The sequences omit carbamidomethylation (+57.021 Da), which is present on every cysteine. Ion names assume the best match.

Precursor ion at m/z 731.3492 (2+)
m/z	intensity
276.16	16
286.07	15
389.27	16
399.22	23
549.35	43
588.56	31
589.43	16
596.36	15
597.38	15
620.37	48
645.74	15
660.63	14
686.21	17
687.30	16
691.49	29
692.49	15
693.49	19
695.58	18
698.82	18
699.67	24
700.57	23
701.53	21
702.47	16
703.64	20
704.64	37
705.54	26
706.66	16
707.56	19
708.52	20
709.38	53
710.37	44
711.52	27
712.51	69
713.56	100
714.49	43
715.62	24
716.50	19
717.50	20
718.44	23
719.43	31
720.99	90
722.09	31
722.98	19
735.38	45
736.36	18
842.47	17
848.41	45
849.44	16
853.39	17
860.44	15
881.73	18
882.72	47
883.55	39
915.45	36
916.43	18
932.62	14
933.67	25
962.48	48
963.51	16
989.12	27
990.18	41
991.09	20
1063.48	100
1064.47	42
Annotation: 276.16 is y2 | 389.27 is y3 | 549.35 is y4 | 620.37 is y5 | 735.38 is y6 | 848.41 is y7 | 962.48 is y8 | 1063.48 is y9 | 286.07 is b2 | 399.22 is b3 | 842.47 is b7 | 596.36 is b5-H2O | 709.38 is b6-H2O | 736.36 is y6 13C | 849.44 is y7 13C | 963.51 is y8 13C | 1064.47 is y9 13C
Sequence: (+42.01)-ENITNLDACITR, moderate
Observed mass: 1460.684 Da

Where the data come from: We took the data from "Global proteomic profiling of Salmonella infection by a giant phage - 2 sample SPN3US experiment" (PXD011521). The peptides result from digestion with trypsin. The mass spectrometer was LTQ Orbitrap Velos. Expect fragment mass errors of up to 0.5 m/z.